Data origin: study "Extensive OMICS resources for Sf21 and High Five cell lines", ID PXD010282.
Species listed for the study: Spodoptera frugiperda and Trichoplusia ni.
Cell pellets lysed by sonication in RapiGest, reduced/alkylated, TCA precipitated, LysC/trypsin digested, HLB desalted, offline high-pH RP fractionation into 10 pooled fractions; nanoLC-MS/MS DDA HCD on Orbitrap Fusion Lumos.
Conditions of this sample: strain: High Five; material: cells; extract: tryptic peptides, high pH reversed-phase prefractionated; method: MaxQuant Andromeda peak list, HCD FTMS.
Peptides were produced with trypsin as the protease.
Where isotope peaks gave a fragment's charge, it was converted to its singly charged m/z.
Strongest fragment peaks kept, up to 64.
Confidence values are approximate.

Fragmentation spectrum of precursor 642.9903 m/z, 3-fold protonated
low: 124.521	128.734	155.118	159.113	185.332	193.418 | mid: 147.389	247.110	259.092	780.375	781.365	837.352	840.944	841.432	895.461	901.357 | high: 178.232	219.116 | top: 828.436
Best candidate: M[Oxidation]VVAM[Oxidation]EHGVIPGNLHYK (low)
Precursor neutral mass: 1925.949 Da
Fragment assignments: 828.436 = y7, 219.116 = a2, 247.110 = b2, 840.944 = y15 2+